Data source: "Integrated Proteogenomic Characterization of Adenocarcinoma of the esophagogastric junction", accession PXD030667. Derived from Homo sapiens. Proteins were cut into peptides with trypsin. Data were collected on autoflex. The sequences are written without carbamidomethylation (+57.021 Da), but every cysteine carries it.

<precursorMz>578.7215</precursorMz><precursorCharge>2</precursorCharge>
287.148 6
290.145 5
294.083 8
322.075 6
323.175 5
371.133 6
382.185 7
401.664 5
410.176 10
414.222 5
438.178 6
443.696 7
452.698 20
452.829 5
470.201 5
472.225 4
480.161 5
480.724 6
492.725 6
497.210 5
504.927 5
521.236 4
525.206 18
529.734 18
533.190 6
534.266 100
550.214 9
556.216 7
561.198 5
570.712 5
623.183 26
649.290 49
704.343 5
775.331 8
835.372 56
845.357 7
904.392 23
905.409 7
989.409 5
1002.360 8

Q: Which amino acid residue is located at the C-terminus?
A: D (aspartate).

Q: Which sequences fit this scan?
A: GPS(ph)WDPFRD [firm]

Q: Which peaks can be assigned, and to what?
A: 290.145 (y2), 294.083 (a3), 322.075 (b3), 410.176 (b4-H3PO4), 452.698 (y7-H3PO4²⁺), 525.206 (b5-H3PO4), 529.734 (parent-H3PO4²⁺), 534.266 (y4), 550.214 (y8²⁺), 623.183 (b5), 649.290 (y5), 835.372 (y6), 904.392 (y7-H3PO4), 1002.360 (y7)

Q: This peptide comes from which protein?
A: Heat shock protein beta-1 (HSPB1, P04792), residues 13 to 21.

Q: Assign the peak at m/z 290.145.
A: The ion observed at m/z 290.145 is y2. It represents the last 2 residues (RD), charge 1+.